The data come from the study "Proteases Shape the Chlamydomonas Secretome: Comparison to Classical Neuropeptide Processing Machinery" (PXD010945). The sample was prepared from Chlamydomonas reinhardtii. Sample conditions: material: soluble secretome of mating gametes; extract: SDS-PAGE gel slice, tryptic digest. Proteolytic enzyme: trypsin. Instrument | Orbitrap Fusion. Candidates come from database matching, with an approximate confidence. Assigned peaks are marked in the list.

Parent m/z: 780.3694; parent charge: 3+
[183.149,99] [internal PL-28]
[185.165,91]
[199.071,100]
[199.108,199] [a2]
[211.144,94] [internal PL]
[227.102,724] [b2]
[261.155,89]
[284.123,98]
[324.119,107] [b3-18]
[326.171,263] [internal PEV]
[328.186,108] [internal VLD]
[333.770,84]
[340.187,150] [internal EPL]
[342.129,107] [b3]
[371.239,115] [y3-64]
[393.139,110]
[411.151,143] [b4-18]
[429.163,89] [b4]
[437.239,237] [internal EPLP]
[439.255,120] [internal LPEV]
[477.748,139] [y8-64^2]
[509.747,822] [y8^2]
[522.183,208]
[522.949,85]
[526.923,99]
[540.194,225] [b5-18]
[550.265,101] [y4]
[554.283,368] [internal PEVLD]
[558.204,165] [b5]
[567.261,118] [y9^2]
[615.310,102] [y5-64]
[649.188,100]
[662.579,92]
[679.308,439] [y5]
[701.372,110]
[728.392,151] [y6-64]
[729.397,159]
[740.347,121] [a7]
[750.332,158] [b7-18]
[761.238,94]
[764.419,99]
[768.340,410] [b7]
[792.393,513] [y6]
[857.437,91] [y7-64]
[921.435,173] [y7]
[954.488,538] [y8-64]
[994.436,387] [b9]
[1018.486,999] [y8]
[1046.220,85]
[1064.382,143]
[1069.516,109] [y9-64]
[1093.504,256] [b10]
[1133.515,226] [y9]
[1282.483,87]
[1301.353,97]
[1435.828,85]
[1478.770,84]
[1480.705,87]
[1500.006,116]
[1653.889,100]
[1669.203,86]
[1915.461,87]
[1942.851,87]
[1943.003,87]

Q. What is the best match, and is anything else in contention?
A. EPDSEPLPEVLDPEIEDM[Oxidation]IR
How sure: very high, 98%

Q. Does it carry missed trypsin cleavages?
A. The peptide contains none.